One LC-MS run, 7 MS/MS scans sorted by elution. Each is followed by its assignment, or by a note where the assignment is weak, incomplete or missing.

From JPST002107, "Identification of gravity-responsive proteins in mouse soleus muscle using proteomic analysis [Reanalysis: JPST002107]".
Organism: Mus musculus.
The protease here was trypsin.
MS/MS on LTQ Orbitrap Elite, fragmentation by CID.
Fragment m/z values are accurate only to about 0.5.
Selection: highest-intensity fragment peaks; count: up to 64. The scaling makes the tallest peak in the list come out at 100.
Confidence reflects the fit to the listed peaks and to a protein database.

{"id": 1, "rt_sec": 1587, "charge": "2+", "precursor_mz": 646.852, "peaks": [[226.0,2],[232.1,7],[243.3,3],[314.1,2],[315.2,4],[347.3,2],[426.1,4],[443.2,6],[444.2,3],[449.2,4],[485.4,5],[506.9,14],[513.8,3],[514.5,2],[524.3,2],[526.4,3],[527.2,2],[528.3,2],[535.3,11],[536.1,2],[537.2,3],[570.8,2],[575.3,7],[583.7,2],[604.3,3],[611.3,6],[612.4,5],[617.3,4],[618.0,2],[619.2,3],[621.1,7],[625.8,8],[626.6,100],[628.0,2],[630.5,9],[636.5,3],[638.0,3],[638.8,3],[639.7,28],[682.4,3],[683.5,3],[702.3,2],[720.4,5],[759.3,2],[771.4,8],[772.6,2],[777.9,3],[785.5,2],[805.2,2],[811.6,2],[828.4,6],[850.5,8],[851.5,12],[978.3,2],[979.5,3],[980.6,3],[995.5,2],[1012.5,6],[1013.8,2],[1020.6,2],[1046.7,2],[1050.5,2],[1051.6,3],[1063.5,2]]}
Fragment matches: {"315.2": "y3", "850.5": "y9", "979.5": "y10", "1050.5": "y11", "314.1": "b3", "443.2": "b4", "226.0": "b2-NH3", "426.1": "b4-NH3"}
Candidates:
* [Carbamyl]-AKAEPAAPQAPAK [35%]

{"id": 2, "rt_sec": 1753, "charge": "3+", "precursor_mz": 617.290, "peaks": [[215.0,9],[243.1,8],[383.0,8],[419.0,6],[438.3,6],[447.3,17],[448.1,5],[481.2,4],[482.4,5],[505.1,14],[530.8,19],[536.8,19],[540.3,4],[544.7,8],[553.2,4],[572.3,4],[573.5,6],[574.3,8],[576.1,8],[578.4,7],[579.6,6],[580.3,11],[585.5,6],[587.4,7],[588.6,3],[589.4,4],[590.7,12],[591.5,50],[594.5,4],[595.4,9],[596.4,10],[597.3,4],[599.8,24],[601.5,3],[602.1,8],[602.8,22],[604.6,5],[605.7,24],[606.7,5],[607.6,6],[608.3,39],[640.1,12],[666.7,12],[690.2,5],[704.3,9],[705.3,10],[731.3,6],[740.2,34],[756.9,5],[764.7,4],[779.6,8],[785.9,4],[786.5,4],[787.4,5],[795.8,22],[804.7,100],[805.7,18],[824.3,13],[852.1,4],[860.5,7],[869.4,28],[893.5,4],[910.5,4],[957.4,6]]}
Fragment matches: {"893.5": "y7", "447.3": "y7^2", "505.1": "y8^2", "540.3": "y9^2", "576.1": "y10^2", "640.1": "y11^2", "704.3": "y12^2", "740.2": "y13^2", "804.7": "y14^2", "536.8": "y14^3", "869.4": "y15^2", "243.1": "b2", "572.3": "b5", "957.4": "b9", "587.4": "b11^2", "215.0": "a2"}
Candidates:
* LEEAEKAADESE[Carbamidomethyl]RGMK [30%]
* LEEAEKAADESERGM[Carbamidomethyl]K [30%]
* LEEAEKAADE[Carbamidomethyl]SERGMK [10%]
* LEEAEKAADESERGMK[Carbamidomethyl] [5%]
Localization is not certain.

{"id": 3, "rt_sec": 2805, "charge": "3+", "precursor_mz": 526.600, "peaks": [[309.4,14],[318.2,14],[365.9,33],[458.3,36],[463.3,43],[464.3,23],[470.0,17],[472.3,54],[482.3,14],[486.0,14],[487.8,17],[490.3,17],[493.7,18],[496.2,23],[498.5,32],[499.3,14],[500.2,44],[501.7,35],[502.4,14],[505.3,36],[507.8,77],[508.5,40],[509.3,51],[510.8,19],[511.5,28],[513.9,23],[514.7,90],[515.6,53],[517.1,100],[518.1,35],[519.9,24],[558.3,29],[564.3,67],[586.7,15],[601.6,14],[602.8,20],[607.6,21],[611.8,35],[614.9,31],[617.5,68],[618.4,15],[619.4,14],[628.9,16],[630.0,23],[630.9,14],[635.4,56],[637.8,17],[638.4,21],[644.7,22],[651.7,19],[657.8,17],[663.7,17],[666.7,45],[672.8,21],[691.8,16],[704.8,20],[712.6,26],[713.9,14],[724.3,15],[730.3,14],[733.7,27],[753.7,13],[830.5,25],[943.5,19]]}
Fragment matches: {"463.3": "y3", "564.3": "y4", "635.4": "y5", "830.5": "b7", "943.5": "b8", "472.3": "b8^2", "507.8": "b9^2", "558.3": "b10^2 or a5"}
Candidates:
* SKQLEDELATM[Carbamidomethyl]QK [65%]
* SKQLEDELATMQK[Carbamidomethyl] [10%]
Localization is not certain.

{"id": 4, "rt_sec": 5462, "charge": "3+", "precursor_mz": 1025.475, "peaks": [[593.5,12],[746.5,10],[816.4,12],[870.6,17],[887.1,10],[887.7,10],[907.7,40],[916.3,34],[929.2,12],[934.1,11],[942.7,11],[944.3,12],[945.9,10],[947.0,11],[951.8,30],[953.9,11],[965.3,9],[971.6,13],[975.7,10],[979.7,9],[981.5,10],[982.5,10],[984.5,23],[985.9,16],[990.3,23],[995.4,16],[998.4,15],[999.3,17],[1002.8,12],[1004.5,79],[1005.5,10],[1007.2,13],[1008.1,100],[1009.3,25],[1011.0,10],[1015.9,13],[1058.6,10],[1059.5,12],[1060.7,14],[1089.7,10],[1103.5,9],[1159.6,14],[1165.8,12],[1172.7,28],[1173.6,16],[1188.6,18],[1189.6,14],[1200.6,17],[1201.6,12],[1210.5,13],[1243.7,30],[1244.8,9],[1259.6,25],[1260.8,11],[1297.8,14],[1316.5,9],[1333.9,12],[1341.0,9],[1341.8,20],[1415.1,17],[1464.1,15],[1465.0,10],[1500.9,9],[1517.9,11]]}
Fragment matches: {"593.5": "y5", "870.6": "y7", "1200.6": "y10", "1517.9": "y13", "916.3": "y16^2", "1008.1": "y18^2", "746.5": "b6", "1059.5": "b9", "1172.7": "b10", "1243.7": "b11", "1341.8": "b24^2", "1415.1": "b25^2", "907.7": "y16-H2O^2", "1173.6": "b10 M+1", "1201.6": "y10 M+1", "1244.8": "b11 M+1"}
Candidates:
* MKEEEVEALLAGQEDSN[Deamidated]GC[Carbamidomethyl]INYEAFVK [65%]
* MKEEEVEALLAGQEDSNGC[Carbamidomethyl]INYEAFVK picked at isotope +1 [15%]
* MKEEEVEALLAGQEDSNGC[Carbamidomethyl]IN[Deamidated]YEAFVK [10%]
Species: Mus musculus

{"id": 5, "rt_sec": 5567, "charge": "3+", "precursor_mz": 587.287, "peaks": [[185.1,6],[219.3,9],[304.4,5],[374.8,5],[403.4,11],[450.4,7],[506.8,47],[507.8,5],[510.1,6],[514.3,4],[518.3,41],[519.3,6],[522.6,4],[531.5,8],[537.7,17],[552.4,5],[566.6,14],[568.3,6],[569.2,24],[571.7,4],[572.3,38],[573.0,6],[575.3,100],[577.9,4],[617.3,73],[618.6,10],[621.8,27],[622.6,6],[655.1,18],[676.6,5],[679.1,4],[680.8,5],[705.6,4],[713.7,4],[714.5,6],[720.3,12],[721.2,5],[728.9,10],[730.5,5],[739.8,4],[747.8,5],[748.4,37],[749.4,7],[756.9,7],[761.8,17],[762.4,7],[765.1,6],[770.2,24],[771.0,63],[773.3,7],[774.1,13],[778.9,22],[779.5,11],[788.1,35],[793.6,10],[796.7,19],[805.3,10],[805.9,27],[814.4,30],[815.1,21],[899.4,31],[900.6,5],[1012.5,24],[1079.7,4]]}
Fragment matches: {"403.4": "y3", "518.3": "y4", "617.3": "y5", "748.4": "y6", "374.8": "y6^2", "899.4": "b7", "450.4": "b7^2", "1012.5": "b8", "506.8": "b8^2", "572.3": "b9^2", "621.8": "b10^2", "728.9": "b12^2", "793.6": "b13^2", "514.3": "a4", "720.3": "b12-H2O^2 or b12-NH3^2", "519.3": "y4 M+1", "749.4": "y6 M+1", "900.6": "b7 M+1"}
Candidates:
* [Carbamidomethyl]-LQNEIEDLMVDVER [60%]
* LQNE[Carbamidomethyl]IEDLMVDVER [10%]
Localization is not certain.

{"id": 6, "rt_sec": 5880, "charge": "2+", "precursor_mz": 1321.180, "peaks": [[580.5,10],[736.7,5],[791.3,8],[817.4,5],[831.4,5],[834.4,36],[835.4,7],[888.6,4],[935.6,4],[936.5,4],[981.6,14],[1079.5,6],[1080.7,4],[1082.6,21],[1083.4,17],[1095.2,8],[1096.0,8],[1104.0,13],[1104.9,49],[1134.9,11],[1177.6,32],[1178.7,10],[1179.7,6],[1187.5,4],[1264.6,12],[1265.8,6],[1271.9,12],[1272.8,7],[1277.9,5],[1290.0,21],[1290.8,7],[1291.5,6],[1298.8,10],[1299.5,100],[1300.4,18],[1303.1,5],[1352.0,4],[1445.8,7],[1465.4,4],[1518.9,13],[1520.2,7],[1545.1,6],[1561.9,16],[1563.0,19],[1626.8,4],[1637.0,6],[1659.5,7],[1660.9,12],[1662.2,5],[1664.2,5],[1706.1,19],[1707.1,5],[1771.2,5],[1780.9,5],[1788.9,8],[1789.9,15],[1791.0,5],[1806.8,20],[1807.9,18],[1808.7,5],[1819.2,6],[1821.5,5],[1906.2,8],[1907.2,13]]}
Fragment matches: {"580.5": "y6", "736.7": "y7", "1104.0": "y22^2", "935.6": "b10", "1290.0": "b14", "1806.8": "b19", "1271.9": "b14-H2O", "1788.9": "b19-H2O", "1272.8": "b14-H2O M+1", "1290.8": "b14 M+1", "1807.9": "b19 M+1"}
Candidates:
* TFGGAPGFSLGSPLSSPVFPRAGFGTK picked at isotope +2 [75%]

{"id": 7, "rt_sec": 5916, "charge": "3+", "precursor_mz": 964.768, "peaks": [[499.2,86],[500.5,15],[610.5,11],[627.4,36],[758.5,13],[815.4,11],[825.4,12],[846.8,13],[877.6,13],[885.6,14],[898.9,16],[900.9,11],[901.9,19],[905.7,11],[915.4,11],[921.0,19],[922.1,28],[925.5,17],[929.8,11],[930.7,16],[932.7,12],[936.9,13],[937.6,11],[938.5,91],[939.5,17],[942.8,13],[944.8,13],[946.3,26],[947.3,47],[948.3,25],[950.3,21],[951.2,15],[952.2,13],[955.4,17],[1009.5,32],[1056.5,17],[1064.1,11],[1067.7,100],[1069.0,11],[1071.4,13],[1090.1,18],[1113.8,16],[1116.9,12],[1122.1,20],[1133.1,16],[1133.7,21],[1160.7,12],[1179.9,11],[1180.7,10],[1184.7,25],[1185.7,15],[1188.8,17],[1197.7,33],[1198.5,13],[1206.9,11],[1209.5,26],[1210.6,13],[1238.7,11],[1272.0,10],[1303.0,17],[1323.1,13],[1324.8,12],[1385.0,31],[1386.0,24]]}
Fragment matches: {"499.2": "y5", "758.5": "y7", "905.7": "y8", "947.3": "y18^2", "1069.0": "y20^2", "885.6": "b10", "1071.4": "b12", "1184.7": "b13", "1067.7": "b22^2", "1197.7": "b24^2", "1303.0": "b26^2", "627.4": "y6 or b8", "1133.7": "y21^2 or b23^2", "1185.7": "b13 M+1"}
Candidates:
* AGGAESGPEEDALSLGAEAC[Carbamidomethyl]N[Deamidated]FMQPLGGR [75%]
* AGGAESGPEEDALSLGAEAC[Carbamidomethyl]NFMQPLGGR picked at isotope +1 [10%]
A deamidated peptide is hard to tell from a heavier isotope of the unmodified one.
Species: Mus musculus